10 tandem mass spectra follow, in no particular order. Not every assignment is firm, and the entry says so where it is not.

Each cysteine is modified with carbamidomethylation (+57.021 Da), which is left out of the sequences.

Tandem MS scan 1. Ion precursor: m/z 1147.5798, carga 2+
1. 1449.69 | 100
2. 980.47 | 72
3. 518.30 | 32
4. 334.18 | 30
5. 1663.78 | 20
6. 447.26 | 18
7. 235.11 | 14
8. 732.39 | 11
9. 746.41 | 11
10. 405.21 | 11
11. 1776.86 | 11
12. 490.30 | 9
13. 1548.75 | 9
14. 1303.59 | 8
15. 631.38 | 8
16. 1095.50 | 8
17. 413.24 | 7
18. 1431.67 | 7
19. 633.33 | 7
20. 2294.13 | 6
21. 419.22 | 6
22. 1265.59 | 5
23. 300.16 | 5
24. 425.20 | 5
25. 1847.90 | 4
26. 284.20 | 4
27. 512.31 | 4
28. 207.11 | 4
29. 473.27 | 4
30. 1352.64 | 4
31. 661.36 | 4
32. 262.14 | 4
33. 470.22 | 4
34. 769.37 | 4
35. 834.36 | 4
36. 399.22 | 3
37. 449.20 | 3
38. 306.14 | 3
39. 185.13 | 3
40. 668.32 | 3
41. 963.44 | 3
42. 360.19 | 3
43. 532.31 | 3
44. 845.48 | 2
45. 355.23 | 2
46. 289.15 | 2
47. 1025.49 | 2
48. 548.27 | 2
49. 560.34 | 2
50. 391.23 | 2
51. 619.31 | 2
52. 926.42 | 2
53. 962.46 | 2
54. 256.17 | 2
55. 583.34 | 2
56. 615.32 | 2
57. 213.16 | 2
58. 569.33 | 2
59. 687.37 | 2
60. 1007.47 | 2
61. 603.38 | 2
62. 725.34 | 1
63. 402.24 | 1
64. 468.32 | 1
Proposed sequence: AYVLAIDVPSGLDPNTGSVYDK (confidence 0.99)
Fragment assignments: 185.13 -> internal LA, 207.11 -> a2, 213.16 -> internal VL, 235.11 -> b2, 262.14 -> y2, 284.20 -> internal VLA, 300.16 -> internal AID, 334.18 -> b3, 399.22 -> internal AIDV, 413.24 -> internal LAID, 425.20 -> y3, 447.26 -> b4, 490.30 -> a5, 518.30 -> b5, 603.38 -> a6, 631.38 -> b6, 668.32 -> y6, 725.34 -> y14(2+), 746.41 -> b7, 769.37 -> y7, 845.48 -> b8, 962.46 -> y9-18, 963.44 -> y9-17, 980.47 -> y9, 1095.50 -> y10, 1265.59 -> y12, 1352.64 -> y13, 1431.67 -> y14-18, 1449.69 -> y14, 1548.75 -> y15, 1663.78 -> y16, 1776.86 -> y17, 1847.90 -> y18

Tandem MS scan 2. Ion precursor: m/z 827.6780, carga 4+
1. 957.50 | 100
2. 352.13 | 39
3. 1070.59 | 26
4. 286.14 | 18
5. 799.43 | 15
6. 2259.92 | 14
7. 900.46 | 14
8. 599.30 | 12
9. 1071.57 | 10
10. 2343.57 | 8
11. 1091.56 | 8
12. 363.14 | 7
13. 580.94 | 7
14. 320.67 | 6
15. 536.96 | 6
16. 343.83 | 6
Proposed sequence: MGYIDGLLAGNAIAVHDVENALLGTSLGMHVR (confidence 0.60) / other (confidence 0.40)
Fragment assignments: 286.14 -> internal IDG, 352.13 -> b3, 599.30 -> y5, 799.43 -> y7, 900.46 -> y8, 957.50 -> y9, 1070.59 -> y10

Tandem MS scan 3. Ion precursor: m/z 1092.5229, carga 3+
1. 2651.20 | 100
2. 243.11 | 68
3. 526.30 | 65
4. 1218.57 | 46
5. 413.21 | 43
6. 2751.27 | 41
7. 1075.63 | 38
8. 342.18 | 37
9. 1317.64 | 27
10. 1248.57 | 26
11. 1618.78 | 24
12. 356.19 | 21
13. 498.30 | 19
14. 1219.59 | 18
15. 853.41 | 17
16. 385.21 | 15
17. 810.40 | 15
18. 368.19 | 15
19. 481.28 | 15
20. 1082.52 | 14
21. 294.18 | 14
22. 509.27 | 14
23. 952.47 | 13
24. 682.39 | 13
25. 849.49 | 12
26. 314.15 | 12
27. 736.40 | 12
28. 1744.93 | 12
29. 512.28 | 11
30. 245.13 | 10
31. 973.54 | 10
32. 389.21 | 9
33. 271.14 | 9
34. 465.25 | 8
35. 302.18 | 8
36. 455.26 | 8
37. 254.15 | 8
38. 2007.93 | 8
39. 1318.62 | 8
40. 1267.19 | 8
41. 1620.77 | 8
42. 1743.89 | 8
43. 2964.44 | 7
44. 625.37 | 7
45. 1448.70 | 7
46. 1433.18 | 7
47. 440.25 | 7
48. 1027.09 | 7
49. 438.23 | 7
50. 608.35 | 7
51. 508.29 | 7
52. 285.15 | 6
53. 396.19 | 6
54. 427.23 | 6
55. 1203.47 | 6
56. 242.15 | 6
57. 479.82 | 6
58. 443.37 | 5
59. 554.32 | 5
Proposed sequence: AVGGQIVGVDLMESDADGLMVHEVNNTTEFK (confidence 0.90)
Fragment assignments: 242.15 -> internal QI, 243.11 -> internal GGQ, 245.13 -> internal LM, 285.15 -> b4, 294.18 -> y2, 342.18 -> internal VGGQ, 356.19 -> internal GGQI, 396.19 -> b5-17, 413.21 -> b5, 465.25 -> internal VHEV, 498.30 -> a6, 508.29 -> b6-18, 509.27 -> b6-17, 526.30 -> b6, 625.37 -> b7, 682.39 -> b8, 853.41 -> y7, 952.47 -> y8, 1218.57 -> y10, 1317.64 -> y11, 1618.78 -> y14

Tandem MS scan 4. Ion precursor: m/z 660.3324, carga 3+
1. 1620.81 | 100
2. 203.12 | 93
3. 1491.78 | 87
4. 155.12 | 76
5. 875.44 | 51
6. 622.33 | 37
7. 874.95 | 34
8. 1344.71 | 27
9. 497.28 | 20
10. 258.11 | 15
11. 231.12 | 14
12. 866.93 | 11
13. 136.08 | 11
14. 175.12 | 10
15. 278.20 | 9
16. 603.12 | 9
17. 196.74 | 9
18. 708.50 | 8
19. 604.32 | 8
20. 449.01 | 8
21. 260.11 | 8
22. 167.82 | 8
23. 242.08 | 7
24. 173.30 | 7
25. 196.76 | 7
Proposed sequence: VMQEFTGEIYQRPPQR (confidence 0.90)
Fragment assignments: 136.08 -> imm Y, 175.12 -> y1, 203.12 -> a2, 231.12 -> b2, 258.11 -> internal QE, 260.11 -> internal MQ, 497.28 -> y4, 622.33 -> y10(2+), 874.95 -> y14(2+), 1344.71 -> y11, 1491.78 -> y12, 1620.81 -> y13

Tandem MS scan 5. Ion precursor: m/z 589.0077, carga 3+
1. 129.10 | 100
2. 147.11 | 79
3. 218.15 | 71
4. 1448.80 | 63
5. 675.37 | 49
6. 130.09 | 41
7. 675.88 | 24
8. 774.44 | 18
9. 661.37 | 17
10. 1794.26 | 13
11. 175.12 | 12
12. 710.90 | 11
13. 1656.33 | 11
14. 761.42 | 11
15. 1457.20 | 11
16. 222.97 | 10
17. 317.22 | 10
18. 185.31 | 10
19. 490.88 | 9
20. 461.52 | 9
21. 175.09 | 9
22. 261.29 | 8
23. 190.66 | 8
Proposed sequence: ARGVNPDRALEGIVVAK (confidence 0.90)
Fragment assignments: 129.10 -> y1-18, 130.09 -> y1-17, 147.11 -> y1, 218.15 -> y2, 317.22 -> y3, 675.37 -> b13(2+), 774.44 -> b15(2+), 1448.80 -> b14

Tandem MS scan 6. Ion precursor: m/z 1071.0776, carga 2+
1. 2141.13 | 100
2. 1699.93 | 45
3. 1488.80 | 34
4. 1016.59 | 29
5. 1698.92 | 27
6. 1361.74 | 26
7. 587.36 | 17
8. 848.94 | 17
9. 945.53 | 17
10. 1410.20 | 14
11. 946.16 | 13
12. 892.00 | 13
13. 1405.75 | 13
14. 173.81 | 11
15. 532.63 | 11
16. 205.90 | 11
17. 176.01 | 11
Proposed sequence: INQSPLGACAIAGTSIGINRK (confidence 0.90)
Fragment assignments: 587.36 -> y5, 945.53 -> y9, 1016.59 -> y10, 1488.80 -> y15, 1698.92 -> y17, 1699.93 -> y17 iso1

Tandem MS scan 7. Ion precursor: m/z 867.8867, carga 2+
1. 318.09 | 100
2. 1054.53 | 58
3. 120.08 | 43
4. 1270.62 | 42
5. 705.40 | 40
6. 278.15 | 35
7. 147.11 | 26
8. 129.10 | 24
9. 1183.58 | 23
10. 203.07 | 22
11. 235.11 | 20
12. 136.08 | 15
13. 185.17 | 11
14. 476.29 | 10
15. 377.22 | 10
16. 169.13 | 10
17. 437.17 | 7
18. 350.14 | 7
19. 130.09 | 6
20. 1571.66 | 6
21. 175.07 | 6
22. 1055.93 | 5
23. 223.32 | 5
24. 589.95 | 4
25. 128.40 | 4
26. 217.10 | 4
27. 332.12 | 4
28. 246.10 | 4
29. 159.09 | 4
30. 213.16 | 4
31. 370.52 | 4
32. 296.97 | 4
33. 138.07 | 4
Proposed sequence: SDDFSEWYTQVVMK (confidence 0.99)
Fragment assignments: 120.08 -> imm F, 129.10 -> y1-18, 130.09 -> y1-17, 136.08 -> imm Y, 147.11 -> y1, 159.09 -> imm W, 175.07 -> a2, 203.07 -> b2, 217.10 -> internal FS-18, 235.11 -> internal FS, 278.15 -> y2, 318.09 -> b3, 377.22 -> y3, 476.29 -> y4, 705.40 -> y6, 1054.53 -> y8, 1183.58 -> y9, 1270.62 -> y10

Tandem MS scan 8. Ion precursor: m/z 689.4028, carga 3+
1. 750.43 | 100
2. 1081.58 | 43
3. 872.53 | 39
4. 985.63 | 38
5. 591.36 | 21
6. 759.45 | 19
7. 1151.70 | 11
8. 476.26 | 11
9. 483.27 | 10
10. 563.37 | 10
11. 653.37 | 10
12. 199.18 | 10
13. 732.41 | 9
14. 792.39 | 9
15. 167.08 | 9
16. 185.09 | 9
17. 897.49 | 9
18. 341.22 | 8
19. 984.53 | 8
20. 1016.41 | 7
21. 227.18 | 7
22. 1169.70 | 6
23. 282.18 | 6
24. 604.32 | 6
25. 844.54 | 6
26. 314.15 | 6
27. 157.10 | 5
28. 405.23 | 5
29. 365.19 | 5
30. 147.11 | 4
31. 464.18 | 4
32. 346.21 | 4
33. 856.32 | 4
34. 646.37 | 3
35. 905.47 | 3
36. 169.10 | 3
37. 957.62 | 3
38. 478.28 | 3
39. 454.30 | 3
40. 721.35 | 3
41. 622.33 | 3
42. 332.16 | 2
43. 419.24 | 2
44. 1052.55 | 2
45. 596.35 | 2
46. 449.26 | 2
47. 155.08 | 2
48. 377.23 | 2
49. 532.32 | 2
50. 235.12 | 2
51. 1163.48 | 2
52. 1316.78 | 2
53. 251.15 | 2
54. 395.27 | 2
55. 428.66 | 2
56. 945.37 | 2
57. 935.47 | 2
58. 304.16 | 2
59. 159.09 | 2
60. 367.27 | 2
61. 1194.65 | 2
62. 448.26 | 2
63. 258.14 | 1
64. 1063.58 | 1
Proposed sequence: ILNIHPALLPSFPGLHAQK (confidence 0.99)
Fragment assignments: 147.11 -> y1, 155.08 -> internal PG, 157.10 -> internal PS-28, 167.08 -> internal PS-18, 169.10 -> internal PA, 185.09 -> internal PS, 199.18 -> a2, 227.18 -> b2, 235.12 -> internal HP, 251.15 -> internal IH, 258.14 -> y2-17, 282.18 -> internal PAL, 314.15 -> internal PSF-18, 332.16 -> internal PSF, 341.22 -> b3, 346.21 -> y3, 365.19 -> internal NIH, 395.27 -> internal PALL, 405.23 -> internal PGLH, 419.24 -> internal IHPA, 449.26 -> y8(2+), 454.30 -> b4, 476.26 -> internal PGLHA, 478.28 -> internal LNIH, 483.27 -> y4, 563.37 -> a5, 591.36 -> b5, 596.35 -> y5, 604.32 -> internal PGLHAQ, 653.37 -> y6, 750.43 -> y7, 759.45 -> b7, 844.54 -> a8, 872.53 -> b8, 897.49 -> y8, 957.62 -> a9, 984.53 -> y9, 985.63 -> b9, 1063.58 -> y10-18, 1081.58 -> y10, 1151.70 -> b11-18, 1169.70 -> b11, 1316.78 -> b12

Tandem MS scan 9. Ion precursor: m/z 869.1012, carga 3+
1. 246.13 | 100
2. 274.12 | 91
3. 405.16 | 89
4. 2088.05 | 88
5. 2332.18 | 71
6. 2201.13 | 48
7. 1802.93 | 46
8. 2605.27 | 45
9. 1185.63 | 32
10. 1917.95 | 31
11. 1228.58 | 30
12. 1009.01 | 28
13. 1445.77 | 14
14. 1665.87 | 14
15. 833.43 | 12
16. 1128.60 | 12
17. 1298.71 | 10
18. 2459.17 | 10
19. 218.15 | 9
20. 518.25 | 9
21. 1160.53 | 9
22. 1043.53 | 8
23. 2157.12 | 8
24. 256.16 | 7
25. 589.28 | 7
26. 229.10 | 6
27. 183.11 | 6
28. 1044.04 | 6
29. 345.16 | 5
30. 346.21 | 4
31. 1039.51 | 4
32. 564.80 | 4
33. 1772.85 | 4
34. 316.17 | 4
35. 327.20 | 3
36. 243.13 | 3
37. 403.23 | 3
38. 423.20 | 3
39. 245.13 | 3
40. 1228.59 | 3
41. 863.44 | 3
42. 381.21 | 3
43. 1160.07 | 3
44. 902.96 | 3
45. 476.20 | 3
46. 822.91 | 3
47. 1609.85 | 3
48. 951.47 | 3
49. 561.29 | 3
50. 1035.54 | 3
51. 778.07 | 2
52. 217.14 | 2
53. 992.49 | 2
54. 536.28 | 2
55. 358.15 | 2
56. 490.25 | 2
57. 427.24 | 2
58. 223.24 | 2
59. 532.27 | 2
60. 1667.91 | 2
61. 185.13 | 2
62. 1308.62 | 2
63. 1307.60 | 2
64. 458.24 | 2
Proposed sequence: CLMLAVDHGYFLGPTERLENAAK (confidence 0.99)
Fragment assignments: 185.13 -> internal LA, 217.14 -> internal LM-28, 218.15 -> y2, 243.13 -> internal LE, 245.13 -> internal LM, 246.13 -> a2, 274.12 -> b2, 316.17 -> internal MLA, 358.15 -> internal HGY, 403.23 -> y4, 405.16 -> b3, 423.20 -> internal AVDH, 490.25 -> a4, 518.25 -> b4, 532.27 -> y5, 561.29 -> a5, 564.80 -> y10(2+), 589.28 -> b5, 778.07 -> y21(3+), 833.43 -> y15(2+), 863.44 -> prec-17(3+), 1009.01 -> y18(2+), 1128.60 -> y10, 1160.53 -> b10, 1185.63 -> y11, 1298.71 -> y12, 1307.60 -> b11, 1445.77 -> y13, 1665.87 -> y15, 1802.93 -> y16, 1917.95 -> y17, 2088.05 -> y19, 2201.13 -> y20, 2332.18 -> y21, 2459.17 -> b22

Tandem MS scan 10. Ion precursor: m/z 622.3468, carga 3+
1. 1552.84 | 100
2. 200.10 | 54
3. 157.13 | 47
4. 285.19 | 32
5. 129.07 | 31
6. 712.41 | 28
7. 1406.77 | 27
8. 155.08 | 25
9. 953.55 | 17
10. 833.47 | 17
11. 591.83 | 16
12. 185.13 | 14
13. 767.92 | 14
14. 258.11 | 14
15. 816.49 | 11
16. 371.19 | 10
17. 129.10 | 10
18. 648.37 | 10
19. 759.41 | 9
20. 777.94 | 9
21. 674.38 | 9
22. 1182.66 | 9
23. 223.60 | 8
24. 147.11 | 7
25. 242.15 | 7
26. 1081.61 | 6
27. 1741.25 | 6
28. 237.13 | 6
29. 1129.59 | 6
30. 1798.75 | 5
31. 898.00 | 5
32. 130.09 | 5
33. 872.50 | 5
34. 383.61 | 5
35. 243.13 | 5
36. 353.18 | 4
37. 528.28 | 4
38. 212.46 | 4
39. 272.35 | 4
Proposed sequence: AGAIEQLTQHAERLSLK (confidence 0.99)
Fragment assignments: 129.07 -> b2, 129.10 -> y1-18, 130.09 -> y1-17, 147.11 -> y1, 157.13 -> internal AI-28, 185.13 -> internal AI, 200.10 -> b3, 242.15 -> internal QL, 243.13 -> internal IE, 258.11 -> internal EQ, 353.18 -> internal IEQ-18, 371.19 -> internal IEQ, 591.83 -> y10(2+), 648.37 -> y11(2+), 712.41 -> y12(2+), 767.92 -> y13-18(2+), 816.49 -> y7, 833.47 -> y14(2+), 953.55 -> y8, 1081.61 -> y9, 1182.66 -> y10, 1406.77 -> y12-17, 1552.84 -> y13

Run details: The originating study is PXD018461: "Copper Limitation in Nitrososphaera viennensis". Sample: Nitrososphaera viennensis EN76. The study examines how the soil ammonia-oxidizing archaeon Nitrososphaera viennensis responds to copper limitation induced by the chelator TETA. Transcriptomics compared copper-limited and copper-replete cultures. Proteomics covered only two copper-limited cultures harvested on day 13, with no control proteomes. Proteins were cut into peptides with trypsin. The data come from Q Exactive Plus. Multiply charged fragments may be listed at their singly charged m/z, since the data were charge-deconvoluted.